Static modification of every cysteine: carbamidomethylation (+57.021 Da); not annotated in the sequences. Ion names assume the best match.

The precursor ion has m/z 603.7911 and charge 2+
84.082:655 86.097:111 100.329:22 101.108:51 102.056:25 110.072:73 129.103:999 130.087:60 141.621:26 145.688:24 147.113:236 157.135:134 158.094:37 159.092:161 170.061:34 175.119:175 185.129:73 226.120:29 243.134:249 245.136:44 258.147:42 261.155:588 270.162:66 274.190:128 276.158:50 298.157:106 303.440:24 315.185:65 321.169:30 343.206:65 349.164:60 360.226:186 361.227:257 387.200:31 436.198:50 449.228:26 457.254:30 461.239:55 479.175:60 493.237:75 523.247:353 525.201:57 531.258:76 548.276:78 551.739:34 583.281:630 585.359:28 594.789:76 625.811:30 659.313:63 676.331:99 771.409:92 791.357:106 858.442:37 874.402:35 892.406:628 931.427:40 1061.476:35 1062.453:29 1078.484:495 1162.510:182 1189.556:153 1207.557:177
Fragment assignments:
* 147.113 = y1
* 276.158 = y2
* 461.239 = y4
* 548.276 = y5
* 676.331 = y6
* 791.357 = y7
* 892.406 = y8
* 1078.484 = y9
* 315.185 = b2
* 531.258 = b4
* 659.313 = b5
* 931.427 = b8
* 129.103 = y1-H2O
* 130.087 = y1-NH3
* 258.147 = y2-H2O
* 874.402 = y8-H2O
* 298.157 = b2-NH3
* 101.108 = a1
* 594.789 = precursor-H2O^2
* 84.082 = Imm-K-NH3
* 102.056 = Imm-E
* 159.092 = Imm-W
Likeliest peptide: KWTDQSGQEK, probability 99%
Intensity explained: 48%; From protein: Single-stranded DNA-binding protein (ssb1, A0A0M2G5C2); Position in protein: 88-97; Residues the ladder does not order: G7-Q8

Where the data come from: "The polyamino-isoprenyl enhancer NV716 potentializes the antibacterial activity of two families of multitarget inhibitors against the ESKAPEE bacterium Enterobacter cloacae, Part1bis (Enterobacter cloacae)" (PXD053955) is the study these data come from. Species sampled: Enterobacter cloacae. Recorded for this sample: strain: ATCC 23355; material: cell lysate; extract: streptavidin enrichment of click-labelled proteins. Digest: trypsin. Acquisition was done on Q Exactive Plus. The peak lists were processed by MaxQuant, which moves fragments of known charge to their 1+ m/z.